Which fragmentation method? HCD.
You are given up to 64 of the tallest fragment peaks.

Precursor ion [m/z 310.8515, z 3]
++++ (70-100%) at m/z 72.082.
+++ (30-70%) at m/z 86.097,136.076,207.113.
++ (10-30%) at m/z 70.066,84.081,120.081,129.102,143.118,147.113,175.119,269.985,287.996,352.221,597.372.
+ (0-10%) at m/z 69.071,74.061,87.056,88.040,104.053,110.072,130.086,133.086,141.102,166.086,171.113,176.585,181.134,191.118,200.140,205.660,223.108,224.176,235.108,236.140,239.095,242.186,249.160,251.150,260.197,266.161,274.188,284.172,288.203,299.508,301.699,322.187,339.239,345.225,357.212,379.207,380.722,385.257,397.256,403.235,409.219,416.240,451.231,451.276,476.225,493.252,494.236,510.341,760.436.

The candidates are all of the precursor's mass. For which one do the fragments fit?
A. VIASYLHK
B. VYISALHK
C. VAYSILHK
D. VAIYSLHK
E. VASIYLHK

C, which is VAYSILHK. b and y ions with a match: 5 for A, 5 for B, 10 for C, 8 for D and 8 for E.

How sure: firm
Identified fragments: Imm-V at 72.08 | y1^2 at 74.06 | Imm-K-NH3 at 84.08 | Imm-L/I at 86.10 | Imm-H at 110.07 | y1-H2O at 129.10 | y1-NH3 at 130.09 | Imm-Y at 136.08 | a2 at 143.12 | y1 at 147.11 | b2 at 171.11 | int. AY-CO at 207.11 | int. AY at 235.11 | int. LH at 251.15 | y2-H2O at 266.16 | y2 at 284.17 | y6^2 at 380.72 | y3 at 397.26 | y7^2 at 416.24 | y4 at 510.34 | y5 at 597.37 | y6 at 760.44